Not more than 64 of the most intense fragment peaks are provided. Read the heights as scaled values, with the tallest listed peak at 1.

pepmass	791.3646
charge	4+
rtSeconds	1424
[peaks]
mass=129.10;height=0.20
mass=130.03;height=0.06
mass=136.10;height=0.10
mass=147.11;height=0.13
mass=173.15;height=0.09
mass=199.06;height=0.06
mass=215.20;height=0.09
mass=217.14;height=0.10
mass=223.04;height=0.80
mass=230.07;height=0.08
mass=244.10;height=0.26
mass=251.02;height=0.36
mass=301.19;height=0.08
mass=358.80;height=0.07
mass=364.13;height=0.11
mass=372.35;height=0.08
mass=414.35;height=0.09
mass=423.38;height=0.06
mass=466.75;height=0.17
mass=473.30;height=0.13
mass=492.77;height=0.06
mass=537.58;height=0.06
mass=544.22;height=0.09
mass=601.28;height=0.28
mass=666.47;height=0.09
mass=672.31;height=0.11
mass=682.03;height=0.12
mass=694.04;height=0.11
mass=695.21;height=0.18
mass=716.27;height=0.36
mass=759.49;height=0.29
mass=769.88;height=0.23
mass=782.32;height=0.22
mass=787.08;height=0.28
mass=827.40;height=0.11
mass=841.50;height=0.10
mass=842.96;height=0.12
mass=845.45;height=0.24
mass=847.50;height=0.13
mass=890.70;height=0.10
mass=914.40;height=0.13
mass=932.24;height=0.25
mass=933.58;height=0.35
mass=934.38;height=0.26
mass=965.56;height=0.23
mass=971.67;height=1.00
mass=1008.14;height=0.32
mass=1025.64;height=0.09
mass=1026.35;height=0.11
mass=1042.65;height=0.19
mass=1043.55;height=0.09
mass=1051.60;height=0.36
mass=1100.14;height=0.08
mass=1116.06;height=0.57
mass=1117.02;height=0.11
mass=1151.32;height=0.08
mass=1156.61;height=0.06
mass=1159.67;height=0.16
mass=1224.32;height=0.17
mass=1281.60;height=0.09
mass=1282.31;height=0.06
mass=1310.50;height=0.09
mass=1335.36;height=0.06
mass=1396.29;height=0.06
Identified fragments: 147.11 is y1, 244.10 is y2, 473.30 is y4, 544.22 is y5, 601.28 is y6, 301.19 is y6^2, 716.27 is y7, 358.80 is y7^2, 845.45 is y8, 423.38 is y8^2, 466.75 is y9^2, 537.58 is y15^3, 1335.36 is y24^2, 890.70 is y24^3, 971.67 is y26^3, 251.02 is b2, 364.13 is b3, 1008.14 is b17^2, 672.31 is b17^3, 1051.60 is b18^2, 1116.06 is b19^2, 1159.67 is b20^2, 1224.32 is b21^2, 1281.60 is b22^2, 1310.50 is b23^2, 1396.29 is b25^2, 129.10 is y1-H2O, 827.40 is y8-H2O, 914.40 is y9-H2O, 223.04 is a2, 695.21 is a6, 841.50 is y16^2 or b14^2, 787.08 is prec-H2O^4, 136.10 is Imm-Y
Peptide: SYIETETESRERAEGFESESEDGATKPK - secure, 99%
Intensity explained: 65%
Cleavages seen: 15 of 27
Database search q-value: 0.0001
Protein: Ankyrin-2 (Ank2, Q8C8R3)
Position in protein: 3362-3389
Organism: Mus musculus

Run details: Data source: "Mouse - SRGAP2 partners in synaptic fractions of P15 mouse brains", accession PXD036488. Sample species: Mus musculus. Conditions of this sample: strain: Swiss; material: brain synaptic membrane fraction; time: postnatal day 15; extract: co-immunoprecipitation, on-bead tryptic digest. Cleavage enzyme: trypsin. MS instrument: Orbitrap Fusion | fragmentation: HCD. Fragment m/z values are accurate only to about 0.5.